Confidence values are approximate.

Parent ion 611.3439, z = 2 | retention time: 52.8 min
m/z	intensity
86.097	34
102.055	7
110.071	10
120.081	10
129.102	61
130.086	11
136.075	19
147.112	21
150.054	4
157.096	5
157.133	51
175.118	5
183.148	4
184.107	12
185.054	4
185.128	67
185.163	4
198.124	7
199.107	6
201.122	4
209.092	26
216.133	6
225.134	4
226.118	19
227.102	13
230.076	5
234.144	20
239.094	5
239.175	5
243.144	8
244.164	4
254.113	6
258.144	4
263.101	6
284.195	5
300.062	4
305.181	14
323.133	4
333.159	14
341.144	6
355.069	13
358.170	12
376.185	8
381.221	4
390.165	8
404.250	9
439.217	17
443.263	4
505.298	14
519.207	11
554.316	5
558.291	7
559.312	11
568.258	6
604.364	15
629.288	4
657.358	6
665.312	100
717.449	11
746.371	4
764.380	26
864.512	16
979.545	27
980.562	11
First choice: NKDFIVTVASK
Certainty: almost certain
Mods: none | Chemical formula: C55H92N14O17 | Matched intensity: 38% | Cleavages seen: 10 of 10 | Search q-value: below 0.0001 | From protein: AASS (MEDL_1587, A0A8S3PRE3) | Residues: 513-523 | Measured neutral mass: 1220.673 Da
Fragment assignments:
86.097	34	imm. L/I
102.055	7	n/a
110.071	10	n/a
120.081	10	imm. F
129.102	61	y1-H2O+
130.086	11	y1-NH3+
136.075	19	n/a
147.112	21	y1+
150.054	4	n/a
157.096	5	n/a
157.133	51	n/a
175.118	5	n/a
183.148	4	n/a
184.107	12	n/a
185.054	4	n/a
185.128	67	n/a
185.163	4	n/a
198.124	7	n/a
199.107	6	n/a
201.122	4	n/a
209.092	26	n/a
216.133	6	y2-H2O+
225.134	4	b2-H2O+
226.118	19	b2-NH3+
227.102	13	n/a
230.076	5	n/a
234.144	20	y2+
239.094	5	n/a
239.175	5	n/a
243.144	8	b2+
244.164	4	n/a
254.113	6	n/a
258.144	4	internal VAS
263.101	6	n/a
284.195	5	n/a
300.062	4	n/a
305.181	14	y3+
323.133	4	n/a
333.159	14	n/a
341.144	6	b3-NH3+
355.069	13	n/a
358.170	12	b3+
376.185	8	internal DFI
381.221	4	n/a
390.165	8	n/a
404.250	9	y4+
439.217	17	n/a
443.263	4	n/a
505.298	14	y5+
519.207	11	n/a
554.316	5	y10++
558.291	7	n/a
559.312	11	n/a
568.258	6	n/a
604.364	15	y6+
629.288	4	n/a
657.358	6	n/a
665.312	100	n/a
717.449	11	y7+
746.371	4	n/a
764.380	26	n/a
864.512	16	y8+
979.545	27	y9+
980.562	11	n/a

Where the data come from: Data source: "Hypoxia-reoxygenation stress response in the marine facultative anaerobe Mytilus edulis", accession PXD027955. organism=Mytilus edulis. The proteins had been digested by trypsin. Instrument: Q Exactive.